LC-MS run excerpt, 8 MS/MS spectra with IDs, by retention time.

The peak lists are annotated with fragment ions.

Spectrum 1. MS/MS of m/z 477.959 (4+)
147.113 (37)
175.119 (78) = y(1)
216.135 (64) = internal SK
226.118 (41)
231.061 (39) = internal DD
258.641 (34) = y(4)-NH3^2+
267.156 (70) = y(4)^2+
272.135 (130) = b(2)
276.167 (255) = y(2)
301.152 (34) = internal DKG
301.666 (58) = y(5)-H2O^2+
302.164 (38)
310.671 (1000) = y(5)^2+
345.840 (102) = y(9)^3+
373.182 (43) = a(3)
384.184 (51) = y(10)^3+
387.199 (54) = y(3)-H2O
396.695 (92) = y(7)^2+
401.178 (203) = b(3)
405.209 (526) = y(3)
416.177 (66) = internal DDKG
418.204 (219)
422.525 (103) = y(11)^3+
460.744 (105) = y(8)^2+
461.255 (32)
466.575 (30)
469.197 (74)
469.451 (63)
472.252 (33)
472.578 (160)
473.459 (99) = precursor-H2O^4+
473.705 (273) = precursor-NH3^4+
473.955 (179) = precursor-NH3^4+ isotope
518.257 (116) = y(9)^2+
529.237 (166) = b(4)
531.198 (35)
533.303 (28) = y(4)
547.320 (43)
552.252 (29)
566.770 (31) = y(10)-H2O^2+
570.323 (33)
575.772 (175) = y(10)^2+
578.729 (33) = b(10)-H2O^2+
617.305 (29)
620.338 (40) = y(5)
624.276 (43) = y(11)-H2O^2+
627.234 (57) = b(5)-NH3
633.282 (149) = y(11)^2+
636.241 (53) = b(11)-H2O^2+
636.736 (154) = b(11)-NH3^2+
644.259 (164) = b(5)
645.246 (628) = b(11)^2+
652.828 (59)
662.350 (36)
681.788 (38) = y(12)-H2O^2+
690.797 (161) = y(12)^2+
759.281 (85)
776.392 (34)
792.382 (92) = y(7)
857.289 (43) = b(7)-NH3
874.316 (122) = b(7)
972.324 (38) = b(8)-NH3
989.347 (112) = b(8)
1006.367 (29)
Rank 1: RDEQDDDDKGDSKETR, 0.99
Formula: C72H117N25O36
Neutral mass: 1907.807 Da

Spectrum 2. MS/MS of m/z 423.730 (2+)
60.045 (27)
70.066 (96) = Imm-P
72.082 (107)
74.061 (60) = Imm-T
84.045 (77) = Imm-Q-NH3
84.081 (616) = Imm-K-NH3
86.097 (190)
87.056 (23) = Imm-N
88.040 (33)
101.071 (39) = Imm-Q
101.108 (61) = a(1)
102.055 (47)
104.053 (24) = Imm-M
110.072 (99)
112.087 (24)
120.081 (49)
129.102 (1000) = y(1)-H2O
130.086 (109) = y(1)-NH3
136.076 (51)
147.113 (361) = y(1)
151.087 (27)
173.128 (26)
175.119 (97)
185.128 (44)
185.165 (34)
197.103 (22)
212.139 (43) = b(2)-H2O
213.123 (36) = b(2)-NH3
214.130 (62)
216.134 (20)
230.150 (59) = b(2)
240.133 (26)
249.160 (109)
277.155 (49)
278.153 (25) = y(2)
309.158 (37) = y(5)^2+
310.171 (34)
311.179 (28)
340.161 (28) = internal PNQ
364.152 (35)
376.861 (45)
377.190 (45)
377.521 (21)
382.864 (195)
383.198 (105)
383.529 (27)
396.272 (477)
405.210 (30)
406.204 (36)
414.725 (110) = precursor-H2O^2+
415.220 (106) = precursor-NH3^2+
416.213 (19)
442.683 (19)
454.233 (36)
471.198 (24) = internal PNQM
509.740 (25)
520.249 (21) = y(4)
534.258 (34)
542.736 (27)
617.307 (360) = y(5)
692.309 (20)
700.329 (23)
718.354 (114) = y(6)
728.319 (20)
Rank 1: KTPNQMK, 0.99
Formula: C35H63N11O11S
Neutral mass: 845.445 Da

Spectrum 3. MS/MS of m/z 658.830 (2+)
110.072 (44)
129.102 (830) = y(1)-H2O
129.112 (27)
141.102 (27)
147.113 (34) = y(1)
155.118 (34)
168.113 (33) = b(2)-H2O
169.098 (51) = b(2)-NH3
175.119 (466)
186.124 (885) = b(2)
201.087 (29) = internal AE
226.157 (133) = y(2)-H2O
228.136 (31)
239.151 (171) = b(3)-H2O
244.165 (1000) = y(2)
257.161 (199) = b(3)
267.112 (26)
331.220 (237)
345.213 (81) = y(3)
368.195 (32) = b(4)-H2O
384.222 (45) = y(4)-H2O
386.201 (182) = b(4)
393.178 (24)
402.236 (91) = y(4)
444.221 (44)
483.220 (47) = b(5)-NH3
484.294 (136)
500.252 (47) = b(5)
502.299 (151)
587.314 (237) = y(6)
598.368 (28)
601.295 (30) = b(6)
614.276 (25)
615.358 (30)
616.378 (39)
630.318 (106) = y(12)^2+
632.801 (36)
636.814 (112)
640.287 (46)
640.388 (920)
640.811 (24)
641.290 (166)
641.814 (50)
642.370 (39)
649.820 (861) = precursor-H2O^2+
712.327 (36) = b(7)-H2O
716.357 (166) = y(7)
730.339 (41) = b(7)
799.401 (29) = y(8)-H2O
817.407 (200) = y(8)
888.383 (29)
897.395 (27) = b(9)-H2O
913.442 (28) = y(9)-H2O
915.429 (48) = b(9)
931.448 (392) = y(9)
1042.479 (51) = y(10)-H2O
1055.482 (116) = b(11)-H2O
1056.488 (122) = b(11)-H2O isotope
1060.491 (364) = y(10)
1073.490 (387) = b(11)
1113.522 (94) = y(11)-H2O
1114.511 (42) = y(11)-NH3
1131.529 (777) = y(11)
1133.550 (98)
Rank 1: GKAENTEGQGTPK, 0.99
Formula: C53H89N17O22
Neutral mass: 1315.645 Da

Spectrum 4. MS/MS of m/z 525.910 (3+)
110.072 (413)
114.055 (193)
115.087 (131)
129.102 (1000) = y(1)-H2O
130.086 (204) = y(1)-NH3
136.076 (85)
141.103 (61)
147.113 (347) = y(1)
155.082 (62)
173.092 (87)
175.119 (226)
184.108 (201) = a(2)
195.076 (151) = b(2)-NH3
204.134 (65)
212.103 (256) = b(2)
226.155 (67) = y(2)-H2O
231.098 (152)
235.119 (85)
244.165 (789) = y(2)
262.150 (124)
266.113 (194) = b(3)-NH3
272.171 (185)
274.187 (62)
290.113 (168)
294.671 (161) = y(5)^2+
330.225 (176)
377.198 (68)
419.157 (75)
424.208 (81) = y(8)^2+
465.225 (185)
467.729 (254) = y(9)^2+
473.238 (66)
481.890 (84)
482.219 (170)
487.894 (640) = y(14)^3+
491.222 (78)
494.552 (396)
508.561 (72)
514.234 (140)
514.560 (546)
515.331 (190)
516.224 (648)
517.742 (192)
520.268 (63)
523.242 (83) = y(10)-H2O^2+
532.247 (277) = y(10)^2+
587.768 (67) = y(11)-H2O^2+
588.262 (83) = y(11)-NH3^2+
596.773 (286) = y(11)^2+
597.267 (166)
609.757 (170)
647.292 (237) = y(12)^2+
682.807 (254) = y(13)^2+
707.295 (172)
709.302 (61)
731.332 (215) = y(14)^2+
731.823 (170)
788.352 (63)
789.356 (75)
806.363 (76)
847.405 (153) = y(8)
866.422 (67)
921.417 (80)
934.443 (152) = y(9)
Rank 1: NPATEESGSDSKEPK, 0.99
Formula: C63H102N18O29
Neutral mass: 1574.708 Da

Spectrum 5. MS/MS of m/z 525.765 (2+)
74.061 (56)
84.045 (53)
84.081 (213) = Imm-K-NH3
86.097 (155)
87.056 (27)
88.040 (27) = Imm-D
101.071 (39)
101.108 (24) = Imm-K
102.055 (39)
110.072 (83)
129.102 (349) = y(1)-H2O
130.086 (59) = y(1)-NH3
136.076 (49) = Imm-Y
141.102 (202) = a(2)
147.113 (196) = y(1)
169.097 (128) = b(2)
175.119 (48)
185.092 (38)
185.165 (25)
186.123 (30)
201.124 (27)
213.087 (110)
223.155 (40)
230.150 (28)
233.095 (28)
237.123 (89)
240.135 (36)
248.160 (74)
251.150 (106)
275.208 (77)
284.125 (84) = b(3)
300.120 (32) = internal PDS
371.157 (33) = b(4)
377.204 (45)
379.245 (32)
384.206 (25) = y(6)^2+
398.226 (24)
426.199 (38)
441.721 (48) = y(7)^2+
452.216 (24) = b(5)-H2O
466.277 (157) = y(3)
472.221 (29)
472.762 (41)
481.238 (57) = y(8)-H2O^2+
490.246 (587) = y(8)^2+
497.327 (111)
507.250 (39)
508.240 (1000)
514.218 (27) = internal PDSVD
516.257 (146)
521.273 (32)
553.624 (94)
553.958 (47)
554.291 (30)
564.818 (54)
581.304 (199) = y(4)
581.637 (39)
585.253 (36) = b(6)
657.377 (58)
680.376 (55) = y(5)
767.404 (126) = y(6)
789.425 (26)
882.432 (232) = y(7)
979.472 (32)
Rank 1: APDSVDYRK, 0.99
Formula: C45H71N13O16
Neutral mass: 1049.515 Da

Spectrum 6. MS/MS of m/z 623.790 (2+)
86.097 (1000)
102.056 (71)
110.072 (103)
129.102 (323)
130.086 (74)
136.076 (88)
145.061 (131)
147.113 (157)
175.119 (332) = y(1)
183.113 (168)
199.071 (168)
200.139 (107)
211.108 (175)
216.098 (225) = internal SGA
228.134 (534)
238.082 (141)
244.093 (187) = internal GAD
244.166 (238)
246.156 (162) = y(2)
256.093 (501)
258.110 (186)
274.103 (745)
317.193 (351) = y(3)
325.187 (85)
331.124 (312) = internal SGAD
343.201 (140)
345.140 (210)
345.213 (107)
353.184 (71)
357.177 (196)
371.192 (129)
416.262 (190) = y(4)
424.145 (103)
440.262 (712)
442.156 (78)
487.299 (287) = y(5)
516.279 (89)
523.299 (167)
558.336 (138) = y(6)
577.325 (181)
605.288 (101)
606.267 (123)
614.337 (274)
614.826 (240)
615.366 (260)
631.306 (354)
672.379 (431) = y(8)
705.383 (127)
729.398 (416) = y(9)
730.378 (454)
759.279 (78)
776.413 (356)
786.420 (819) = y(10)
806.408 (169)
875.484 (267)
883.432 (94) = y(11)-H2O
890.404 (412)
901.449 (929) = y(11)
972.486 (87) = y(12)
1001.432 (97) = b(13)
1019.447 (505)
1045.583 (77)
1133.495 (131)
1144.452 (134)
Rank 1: [Carbamyl]-SSGADGGGGAAVAAR, 0.99
Formula: C47H79N19O21
Neutral mass: 1245.565 Da

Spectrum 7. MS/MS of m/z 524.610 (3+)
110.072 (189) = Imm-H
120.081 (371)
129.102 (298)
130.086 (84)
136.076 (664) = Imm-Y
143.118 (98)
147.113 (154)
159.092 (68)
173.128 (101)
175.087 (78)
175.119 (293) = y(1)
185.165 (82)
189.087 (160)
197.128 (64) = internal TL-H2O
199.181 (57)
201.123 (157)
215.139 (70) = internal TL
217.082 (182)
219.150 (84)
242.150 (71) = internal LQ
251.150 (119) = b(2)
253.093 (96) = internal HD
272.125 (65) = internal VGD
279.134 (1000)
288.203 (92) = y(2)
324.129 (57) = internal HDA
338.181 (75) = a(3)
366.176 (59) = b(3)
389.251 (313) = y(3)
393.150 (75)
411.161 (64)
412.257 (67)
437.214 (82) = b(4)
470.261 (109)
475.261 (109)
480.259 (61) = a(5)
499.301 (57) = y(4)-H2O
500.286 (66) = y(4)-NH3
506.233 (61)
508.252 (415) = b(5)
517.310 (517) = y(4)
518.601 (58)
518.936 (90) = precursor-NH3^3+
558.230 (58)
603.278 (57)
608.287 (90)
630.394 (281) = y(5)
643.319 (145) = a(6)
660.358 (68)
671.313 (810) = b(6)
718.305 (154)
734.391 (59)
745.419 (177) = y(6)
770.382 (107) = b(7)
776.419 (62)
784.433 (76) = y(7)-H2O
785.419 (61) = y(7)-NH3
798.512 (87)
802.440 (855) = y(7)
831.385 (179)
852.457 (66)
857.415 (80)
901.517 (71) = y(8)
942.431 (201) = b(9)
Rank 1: LHDAAYVGDLQTLR, 0.99
Formula: C69H110N20O22
Neutral mass: 1570.808 Da

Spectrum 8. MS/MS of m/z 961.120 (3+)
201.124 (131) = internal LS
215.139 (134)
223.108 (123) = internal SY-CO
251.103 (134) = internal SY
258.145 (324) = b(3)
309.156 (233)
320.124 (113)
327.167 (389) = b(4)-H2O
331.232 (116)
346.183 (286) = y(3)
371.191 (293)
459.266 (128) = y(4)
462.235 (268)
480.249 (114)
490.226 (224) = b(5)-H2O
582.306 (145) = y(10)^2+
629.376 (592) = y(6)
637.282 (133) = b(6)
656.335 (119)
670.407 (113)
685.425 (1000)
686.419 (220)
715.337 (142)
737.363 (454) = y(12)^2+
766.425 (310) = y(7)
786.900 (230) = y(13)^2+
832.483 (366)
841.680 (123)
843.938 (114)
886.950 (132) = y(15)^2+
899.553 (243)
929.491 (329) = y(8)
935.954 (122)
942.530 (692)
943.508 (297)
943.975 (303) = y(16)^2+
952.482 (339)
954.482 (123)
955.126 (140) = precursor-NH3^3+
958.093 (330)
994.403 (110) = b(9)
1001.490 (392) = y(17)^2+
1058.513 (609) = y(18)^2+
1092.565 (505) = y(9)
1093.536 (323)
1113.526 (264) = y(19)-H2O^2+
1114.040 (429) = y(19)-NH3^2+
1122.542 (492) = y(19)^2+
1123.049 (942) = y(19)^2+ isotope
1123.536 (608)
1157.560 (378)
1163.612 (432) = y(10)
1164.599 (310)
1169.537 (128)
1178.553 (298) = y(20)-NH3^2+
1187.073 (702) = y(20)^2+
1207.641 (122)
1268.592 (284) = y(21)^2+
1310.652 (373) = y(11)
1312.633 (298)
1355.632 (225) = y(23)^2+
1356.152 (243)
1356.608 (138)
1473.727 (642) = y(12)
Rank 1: GLSSYEQNDNSLVYFAYYHGLLGNR via the M+1 peak, 0.90
Formula: C130H186N34O41
Neutral mass: 2880.338 Da (M+1 peak)

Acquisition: The specimen is from Homo sapiens. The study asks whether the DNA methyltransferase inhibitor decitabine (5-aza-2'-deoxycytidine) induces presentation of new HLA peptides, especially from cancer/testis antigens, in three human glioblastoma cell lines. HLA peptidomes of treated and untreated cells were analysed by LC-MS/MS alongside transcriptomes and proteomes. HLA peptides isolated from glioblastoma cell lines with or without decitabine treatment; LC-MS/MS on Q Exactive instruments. The sample: material: glioblastoma cell line cells. Fragmentation was done with HCD.